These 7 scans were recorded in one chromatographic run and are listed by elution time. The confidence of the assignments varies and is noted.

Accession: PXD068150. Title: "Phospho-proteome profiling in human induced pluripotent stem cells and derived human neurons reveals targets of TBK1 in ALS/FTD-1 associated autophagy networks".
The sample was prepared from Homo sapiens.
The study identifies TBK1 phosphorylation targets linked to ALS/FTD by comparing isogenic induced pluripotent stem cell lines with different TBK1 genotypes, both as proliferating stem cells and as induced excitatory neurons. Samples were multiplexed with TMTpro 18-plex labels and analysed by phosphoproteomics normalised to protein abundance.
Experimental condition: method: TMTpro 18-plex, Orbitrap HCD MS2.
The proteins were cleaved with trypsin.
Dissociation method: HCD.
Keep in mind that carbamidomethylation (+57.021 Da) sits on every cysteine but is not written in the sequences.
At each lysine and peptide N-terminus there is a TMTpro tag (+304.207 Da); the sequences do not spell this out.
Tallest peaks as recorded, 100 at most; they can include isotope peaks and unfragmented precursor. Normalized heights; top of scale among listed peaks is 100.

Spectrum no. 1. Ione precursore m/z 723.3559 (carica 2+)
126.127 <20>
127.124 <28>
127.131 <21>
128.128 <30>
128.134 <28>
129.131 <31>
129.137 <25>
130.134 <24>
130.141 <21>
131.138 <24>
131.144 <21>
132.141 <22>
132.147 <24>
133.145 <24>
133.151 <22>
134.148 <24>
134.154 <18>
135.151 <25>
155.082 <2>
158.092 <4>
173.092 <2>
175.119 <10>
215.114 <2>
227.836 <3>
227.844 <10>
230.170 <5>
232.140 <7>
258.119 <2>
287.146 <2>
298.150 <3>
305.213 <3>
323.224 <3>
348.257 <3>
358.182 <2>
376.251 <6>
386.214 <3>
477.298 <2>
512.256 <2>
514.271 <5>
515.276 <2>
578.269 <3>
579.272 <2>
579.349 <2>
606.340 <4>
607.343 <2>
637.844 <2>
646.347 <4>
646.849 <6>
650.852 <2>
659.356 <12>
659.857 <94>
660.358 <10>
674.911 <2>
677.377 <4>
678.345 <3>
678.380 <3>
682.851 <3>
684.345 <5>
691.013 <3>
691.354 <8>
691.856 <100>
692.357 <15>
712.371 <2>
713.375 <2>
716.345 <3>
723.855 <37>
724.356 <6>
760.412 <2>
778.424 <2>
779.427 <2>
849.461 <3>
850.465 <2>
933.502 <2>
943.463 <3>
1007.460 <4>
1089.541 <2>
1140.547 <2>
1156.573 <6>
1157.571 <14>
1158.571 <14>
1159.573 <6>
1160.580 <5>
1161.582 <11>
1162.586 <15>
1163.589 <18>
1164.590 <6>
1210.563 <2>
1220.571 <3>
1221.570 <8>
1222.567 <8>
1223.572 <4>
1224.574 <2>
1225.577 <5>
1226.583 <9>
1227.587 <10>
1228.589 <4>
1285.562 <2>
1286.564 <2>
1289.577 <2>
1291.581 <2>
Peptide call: ATEATAM(ox)AM(ox)GR (0.90)
Identified fragments:
126.127  tag reporter
127.124  tag reporter
127.131  tag reporter
128.128  tag reporter
128.134  tag reporter
129.131  tag reporter
129.137  tag reporter
130.134  tag reporter
130.141  tag reporter
131.138  tag reporter
131.144  tag reporter
132.141  tag reporter
132.147  tag reporter
133.145  tag reporter
133.151  tag reporter
134.148  tag reporter
134.154  tag reporter
135.151  tag reporter
158.092  y1-NH3
175.119  y1
215.114  y2-NH3
232.140  y2
305.213  cleaved tag
348.257  a1
376.251  b1
386.214  y4-CH4SO
477.298  b2
606.340  b3
607.343  b3 13C
677.377  b4
678.380  b4 13C
691.354  precursor-CH4SO++
760.412  b5-H2O
778.424  b5
849.461  b6
850.465  b6 13C

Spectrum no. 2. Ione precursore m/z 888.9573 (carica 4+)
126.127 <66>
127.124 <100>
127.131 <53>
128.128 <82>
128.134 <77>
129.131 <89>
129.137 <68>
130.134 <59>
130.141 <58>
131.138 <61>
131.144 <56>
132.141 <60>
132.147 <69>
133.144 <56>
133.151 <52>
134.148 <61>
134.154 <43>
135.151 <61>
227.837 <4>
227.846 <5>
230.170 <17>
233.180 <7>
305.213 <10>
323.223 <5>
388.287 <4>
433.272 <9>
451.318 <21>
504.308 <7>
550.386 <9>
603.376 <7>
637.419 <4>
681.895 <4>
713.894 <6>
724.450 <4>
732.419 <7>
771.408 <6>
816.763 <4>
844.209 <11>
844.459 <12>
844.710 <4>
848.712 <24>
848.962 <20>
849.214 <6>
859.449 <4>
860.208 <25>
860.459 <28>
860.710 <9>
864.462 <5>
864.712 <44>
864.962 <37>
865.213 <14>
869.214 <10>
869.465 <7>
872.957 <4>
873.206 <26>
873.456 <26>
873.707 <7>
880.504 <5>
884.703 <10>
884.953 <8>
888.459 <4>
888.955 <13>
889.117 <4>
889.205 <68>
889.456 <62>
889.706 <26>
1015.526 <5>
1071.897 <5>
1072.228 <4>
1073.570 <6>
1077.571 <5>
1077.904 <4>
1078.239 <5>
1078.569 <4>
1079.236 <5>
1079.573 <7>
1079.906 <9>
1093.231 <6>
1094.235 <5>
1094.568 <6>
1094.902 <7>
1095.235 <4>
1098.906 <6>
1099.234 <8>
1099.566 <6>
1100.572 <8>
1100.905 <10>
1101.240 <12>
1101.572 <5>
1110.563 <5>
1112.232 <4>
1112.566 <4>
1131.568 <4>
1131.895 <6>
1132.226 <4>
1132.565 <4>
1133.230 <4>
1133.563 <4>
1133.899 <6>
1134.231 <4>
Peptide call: QAVEM(ox)KNDKSEEEQSS(ph)SSVK (0.55); QAVEM(ox)KNDKSEEEQSSS(ph)SVK (0.20); QAVEM(ox)KNDKSEEEQS(ph)SSSVK (0.10); QAVEM(ox)KNDKS(ph)EEEQSSSSVK (0.05)
These differ only in where the modification sits.
Identified fragments, taking the likeliest candidate:
126.127  tag reporter
127.124  tag reporter
127.131  tag reporter
128.128  tag reporter
128.134  tag reporter
129.131  tag reporter
129.137  tag reporter
130.134  tag reporter
130.141  tag reporter
131.138  tag reporter
131.144  tag reporter
132.141  tag reporter
132.147  tag reporter
133.144  tag reporter
133.151  tag reporter
134.148  tag reporter
134.154  tag reporter
135.151  tag reporter
305.213  cleaved tag
433.272  b1
451.318  y1
504.308  b2
550.386  y2
603.376  b3
637.419  y3
724.450  y4
732.419  b4
864.462  precursor-H3PO4++++
872.957  precursor-CH4SO++++
880.504  y6-H3PO4
884.703  precursor-NH3++++
884.953  precursor-NH3++++ 13C
888.955  precursor++++
1015.526  y13-H3PO4++

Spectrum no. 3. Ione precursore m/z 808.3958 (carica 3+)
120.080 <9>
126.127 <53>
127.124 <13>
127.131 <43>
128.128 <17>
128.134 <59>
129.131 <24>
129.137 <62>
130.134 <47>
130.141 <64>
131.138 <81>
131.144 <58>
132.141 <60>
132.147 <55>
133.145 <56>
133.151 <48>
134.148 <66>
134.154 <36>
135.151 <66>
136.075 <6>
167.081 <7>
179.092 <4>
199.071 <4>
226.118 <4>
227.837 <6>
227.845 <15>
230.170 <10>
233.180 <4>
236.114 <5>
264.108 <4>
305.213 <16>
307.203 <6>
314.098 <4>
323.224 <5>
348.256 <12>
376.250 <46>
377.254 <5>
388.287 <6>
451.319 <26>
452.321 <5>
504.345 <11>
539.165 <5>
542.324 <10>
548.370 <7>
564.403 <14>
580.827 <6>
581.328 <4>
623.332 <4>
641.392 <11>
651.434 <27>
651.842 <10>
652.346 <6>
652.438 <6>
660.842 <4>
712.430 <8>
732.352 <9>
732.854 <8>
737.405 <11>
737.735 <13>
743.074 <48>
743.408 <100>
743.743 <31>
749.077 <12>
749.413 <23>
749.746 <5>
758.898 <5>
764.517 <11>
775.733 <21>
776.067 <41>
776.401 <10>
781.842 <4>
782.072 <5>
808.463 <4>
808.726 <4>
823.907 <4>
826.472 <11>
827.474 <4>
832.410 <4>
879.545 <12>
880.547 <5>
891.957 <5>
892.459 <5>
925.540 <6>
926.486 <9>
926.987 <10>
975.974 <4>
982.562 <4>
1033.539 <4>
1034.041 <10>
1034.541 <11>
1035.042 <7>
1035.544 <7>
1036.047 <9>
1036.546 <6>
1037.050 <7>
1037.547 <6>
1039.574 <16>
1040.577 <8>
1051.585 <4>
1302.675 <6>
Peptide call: APS(ph)VANVGS(ph)HCDLSLK (0.99)
Identified fragments:
126.127  tag reporter
127.124  tag reporter
127.131  tag reporter
128.128  tag reporter
128.134  tag reporter
129.131  tag reporter
129.137  tag reporter
130.134  tag reporter
130.141  tag reporter
131.138  tag reporter
131.144  tag reporter
132.141  tag reporter
132.147  tag reporter
133.145  tag reporter
133.151  tag reporter
134.148  tag reporter
134.154  tag reporter
135.151  tag reporter
305.213  cleaved tag
348.256  a1
376.250  b1
377.254  b1 13C
451.319  y1
452.321  y1 13C
542.324  b3-H3PO4
564.403  y2
623.332  y8-H3PO4++
641.392  b4-H3PO4
651.434  y3
651.842  y9-H3PO4++
652.346  y9-H3PO4++ 13C
652.438  y3 13C
712.430  b5-H3PO4
764.517  y4
775.733  precursor-H3PO4+++
776.067  precursor-H3PO4+++ 13C
776.401  precursor-H3PO4+++ 13C2
826.472  b6-H3PO4
827.474  b6-H3PO4 13C
879.545  y5
880.547  y5 13C
925.540  b7-H3PO4
982.562  b8-H3PO4
1039.574  y6
1040.577  y6 13C
1302.675  y9-H3PO4

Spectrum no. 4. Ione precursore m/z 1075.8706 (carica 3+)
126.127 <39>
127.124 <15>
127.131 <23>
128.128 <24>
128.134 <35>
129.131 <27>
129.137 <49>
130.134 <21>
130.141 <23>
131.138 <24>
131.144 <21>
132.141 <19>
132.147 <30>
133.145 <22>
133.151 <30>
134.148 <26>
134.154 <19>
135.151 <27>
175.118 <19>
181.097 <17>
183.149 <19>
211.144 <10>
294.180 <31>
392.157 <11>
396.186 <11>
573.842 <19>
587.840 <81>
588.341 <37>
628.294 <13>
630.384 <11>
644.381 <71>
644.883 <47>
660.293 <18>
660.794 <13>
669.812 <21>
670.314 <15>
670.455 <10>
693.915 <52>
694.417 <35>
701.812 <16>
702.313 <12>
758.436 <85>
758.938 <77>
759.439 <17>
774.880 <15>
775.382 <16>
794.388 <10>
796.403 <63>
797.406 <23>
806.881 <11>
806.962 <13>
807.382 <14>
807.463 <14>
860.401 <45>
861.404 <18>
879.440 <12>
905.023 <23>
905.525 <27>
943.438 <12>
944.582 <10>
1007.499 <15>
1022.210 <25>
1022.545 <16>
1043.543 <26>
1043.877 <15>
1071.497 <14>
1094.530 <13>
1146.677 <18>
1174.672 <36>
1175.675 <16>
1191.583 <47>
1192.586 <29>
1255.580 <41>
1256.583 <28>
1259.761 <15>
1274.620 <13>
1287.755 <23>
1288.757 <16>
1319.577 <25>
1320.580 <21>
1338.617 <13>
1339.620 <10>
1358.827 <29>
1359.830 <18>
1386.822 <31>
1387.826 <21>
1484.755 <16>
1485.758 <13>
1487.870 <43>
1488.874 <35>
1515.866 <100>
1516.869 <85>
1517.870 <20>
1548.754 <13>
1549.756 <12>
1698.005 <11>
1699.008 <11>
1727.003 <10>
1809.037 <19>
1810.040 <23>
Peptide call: RLLQETELVEPLT(ph)PSGAM(ox)PNQAQM(ox)R (0.99)
Identified fragments:
126.127  tag reporter
127.124  tag reporter
127.131  tag reporter
128.128  tag reporter
128.134  tag reporter
129.131  tag reporter
129.137  tag reporter
130.134  tag reporter
130.141  tag reporter
131.138  tag reporter
131.144  tag reporter
132.141  tag reporter
132.147  tag reporter
133.145  tag reporter
133.151  tag reporter
134.148  tag reporter
134.154  tag reporter
135.151  tag reporter
175.118  y1
183.149  int(PL-CO)
211.144  int(PL)
392.157  int(PLT(ph))
587.840  b7++
588.341  b7++ 13C
628.294  y12-CH4SO++
644.381  b8++
644.883  b8++ 13C
660.293  y12++
660.794  y12++ 13C
670.455  b3-NH3
693.915  b9++
694.417  b9++ 13C
701.812  y13-H3PO4++
702.313  y13-H3PO4++ 13C
758.436  b10++
758.938  b10++ 13C
759.439  b10++ 13C2
796.403  y7-CH4SO
797.406  y7-CH4SO 13C
806.881  y15-H3PO4++
806.962  b11++
807.382  y15-H3PO4++ 13C
807.463  b11++ 13C
860.401  y7
861.404  y7 13C
905.023  b13-H3PO4++
905.525  b13-H3PO4++ 13C
943.438  y8-CH4SO
944.582  b5
1071.497  y10-CH4SO
1146.677  a7
1174.672  b7
1175.675  b7 13C
1255.580  y12-CH4SO
1256.583  y12-CH4SO 13C
1259.761  a8
1287.755  b8
1288.757  b8 13C
1319.577  y12
1320.580  y12 13C
1358.827  a9
1359.830  a9 13C
1386.822  b9
1387.826  b9 13C
1487.870  a10
1488.874  a10 13C
1515.866  b10
1516.869  b10 13C
1517.870  b10 13C2
1809.037  b13-H3PO4
1810.040  b13-H3PO4 13C

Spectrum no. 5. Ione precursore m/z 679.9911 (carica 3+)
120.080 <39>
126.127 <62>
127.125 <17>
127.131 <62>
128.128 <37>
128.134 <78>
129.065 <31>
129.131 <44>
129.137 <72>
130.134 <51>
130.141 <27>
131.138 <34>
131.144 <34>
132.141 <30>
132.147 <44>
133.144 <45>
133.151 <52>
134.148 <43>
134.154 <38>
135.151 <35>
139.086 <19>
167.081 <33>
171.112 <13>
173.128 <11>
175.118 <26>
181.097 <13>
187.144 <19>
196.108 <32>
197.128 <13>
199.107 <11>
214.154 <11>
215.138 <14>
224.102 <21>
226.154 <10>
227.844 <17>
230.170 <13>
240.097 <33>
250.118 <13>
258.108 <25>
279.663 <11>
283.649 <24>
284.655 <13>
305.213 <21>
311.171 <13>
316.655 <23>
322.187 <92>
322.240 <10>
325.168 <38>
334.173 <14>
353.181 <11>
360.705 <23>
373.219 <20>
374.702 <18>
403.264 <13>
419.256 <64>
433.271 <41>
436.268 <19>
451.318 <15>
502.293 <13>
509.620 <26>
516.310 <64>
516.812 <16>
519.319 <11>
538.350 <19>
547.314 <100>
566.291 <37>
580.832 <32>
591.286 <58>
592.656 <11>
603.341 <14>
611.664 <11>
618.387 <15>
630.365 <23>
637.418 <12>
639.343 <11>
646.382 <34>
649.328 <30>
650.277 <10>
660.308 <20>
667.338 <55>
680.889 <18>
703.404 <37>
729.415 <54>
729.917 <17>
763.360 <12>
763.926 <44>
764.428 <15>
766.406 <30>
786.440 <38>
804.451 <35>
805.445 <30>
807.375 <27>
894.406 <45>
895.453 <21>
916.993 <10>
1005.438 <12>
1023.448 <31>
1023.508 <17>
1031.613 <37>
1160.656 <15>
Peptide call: QNVGTLESFS(ph)PGDFR (0.99)
Identified fragments:
120.080  imm. F
126.127  tag reporter
127.125  tag reporter
127.131  tag reporter
128.128  tag reporter
128.134  tag reporter
129.131  tag reporter
129.137  tag reporter
130.134  tag reporter
130.141  tag reporter
131.138  tag reporter
131.144  tag reporter
132.141  tag reporter
132.147  tag reporter
133.144  tag reporter
133.151  tag reporter
134.148  tag reporter
134.154  tag reporter
135.151  tag reporter
175.118  y1
305.213  cleaved tag
322.187  y2
433.271  b1
519.319  a2
547.314  b2
591.286  y5
618.387  a3
646.382  b3
660.308  y6-H3PO4
703.404  b4
786.440  b5-H2O
804.451  b5
807.375  y7-H3PO4
894.406  y8-H3PO4
1023.448  y9-H3PO4

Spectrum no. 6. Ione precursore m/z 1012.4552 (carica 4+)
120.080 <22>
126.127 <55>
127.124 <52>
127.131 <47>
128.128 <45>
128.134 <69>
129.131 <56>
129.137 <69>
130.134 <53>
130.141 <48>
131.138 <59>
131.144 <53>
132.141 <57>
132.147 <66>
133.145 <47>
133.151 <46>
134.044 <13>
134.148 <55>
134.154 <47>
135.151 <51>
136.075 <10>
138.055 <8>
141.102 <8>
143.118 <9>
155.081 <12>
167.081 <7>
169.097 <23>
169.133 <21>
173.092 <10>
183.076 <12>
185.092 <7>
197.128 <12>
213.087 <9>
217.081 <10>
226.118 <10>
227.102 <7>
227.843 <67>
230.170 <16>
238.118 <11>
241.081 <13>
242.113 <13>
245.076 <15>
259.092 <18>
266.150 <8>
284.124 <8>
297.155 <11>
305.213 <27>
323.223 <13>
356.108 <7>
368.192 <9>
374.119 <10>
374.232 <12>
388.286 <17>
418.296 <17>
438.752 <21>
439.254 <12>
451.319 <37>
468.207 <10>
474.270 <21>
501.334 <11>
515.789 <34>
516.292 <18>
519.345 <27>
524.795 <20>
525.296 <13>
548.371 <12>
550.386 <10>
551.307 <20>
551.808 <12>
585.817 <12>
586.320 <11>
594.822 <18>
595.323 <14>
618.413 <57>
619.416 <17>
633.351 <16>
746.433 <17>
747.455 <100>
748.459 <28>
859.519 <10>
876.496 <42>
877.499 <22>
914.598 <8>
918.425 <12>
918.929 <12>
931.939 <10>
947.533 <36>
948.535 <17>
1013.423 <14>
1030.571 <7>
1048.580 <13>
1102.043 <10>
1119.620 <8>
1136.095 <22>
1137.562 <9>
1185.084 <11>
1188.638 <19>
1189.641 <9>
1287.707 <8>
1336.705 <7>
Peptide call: LTVEEATAS(ph)VSEGGGLQGISM(ox)KDSDEEDEEDD (0.85)
Identified fragments:
126.127  tag reporter
127.124  tag reporter
127.131  tag reporter
128.128  tag reporter
128.134  tag reporter
129.131  tag reporter
129.137  tag reporter
130.134  tag reporter
130.141  tag reporter
131.138  tag reporter
131.144  tag reporter
132.141  tag reporter
132.147  tag reporter
133.145  tag reporter
133.151  tag reporter
134.148  tag reporter
134.154  tag reporter
135.151  tag reporter
305.213  cleaved tag
356.108  int(DEE-H2O)
374.119  int(DEE)
418.296  b1
501.334  b2-H2O
519.345  b2
618.413  b3
619.416  b3 13C
747.455  b4
748.459  b4 13C
876.496  b5
877.499  b5 13C
947.533  b6
948.535  b6 13C
1030.571  b7-H2O
1048.580  b7
1119.620  b8
1188.638  b9-H3PO4
1189.641  b9-H3PO4 13C
1287.707  b10-H3PO4

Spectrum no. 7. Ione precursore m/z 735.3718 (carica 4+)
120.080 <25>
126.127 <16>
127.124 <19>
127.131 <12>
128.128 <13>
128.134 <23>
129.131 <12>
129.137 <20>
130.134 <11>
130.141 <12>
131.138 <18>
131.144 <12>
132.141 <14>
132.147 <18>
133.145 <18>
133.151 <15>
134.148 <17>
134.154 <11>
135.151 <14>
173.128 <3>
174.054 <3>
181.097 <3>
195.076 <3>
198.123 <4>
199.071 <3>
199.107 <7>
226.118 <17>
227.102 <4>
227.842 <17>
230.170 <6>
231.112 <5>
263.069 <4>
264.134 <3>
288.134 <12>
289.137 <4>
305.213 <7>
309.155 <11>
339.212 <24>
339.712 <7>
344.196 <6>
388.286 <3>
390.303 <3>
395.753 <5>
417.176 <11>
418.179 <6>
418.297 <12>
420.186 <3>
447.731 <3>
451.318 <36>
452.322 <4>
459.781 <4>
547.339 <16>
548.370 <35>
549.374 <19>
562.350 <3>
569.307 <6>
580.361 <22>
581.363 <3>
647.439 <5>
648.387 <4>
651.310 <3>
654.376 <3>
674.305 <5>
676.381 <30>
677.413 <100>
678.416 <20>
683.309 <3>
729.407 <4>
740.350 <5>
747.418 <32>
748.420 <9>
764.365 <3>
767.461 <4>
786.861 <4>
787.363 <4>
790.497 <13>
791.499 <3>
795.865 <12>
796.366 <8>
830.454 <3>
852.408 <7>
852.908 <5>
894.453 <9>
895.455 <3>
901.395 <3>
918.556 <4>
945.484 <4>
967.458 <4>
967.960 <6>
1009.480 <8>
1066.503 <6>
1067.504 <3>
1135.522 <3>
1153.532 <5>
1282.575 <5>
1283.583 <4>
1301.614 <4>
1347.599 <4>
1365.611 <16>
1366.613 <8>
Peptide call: IEEAM(ox)DGSET(ph)PQLFTVLPEK (0.98)
Identified fragments:
120.080  imm. F
126.127  tag reporter
127.124  tag reporter
127.131  tag reporter
128.128  tag reporter
128.134  tag reporter
129.131  tag reporter
129.137  tag reporter
130.134  tag reporter
130.141  tag reporter
131.138  tag reporter
131.144  tag reporter
132.141  tag reporter
132.147  tag reporter
133.145  tag reporter
133.151  tag reporter
134.148  tag reporter
134.154  tag reporter
135.151  tag reporter
198.123  int(PQ-CO)
199.107  int(PE-CO)
226.118  int(PQ)
227.102  int(PE)
263.069  int(M(ox)D)
305.213  cleaved tag
339.212  y3++
339.712  y3++ 13C
390.303  a1
395.753  y4++
418.297  b1
451.318  y1
452.322  y1 13C
547.339  b2
562.350  y2-H2O
580.361  y2
581.363  y2 13C
648.387  a3
676.381  b3
677.413  y3
678.416  y3 13C
729.407  b4-H2O
747.418  b4
748.420  b4 13C
790.497  y4
791.499  y4 13C
830.454  b5-CH4SO
894.453  b5
895.455  b5 13C
945.484  b6-CH4SO
1009.480  b6
1066.503  b7
1067.504  b7 13C
1135.522  b8-H2O
1153.532  b8
1282.575  b9
1283.583  b9 13C
1365.611  b10-H3PO4
1366.613  b10-H3PO4 13C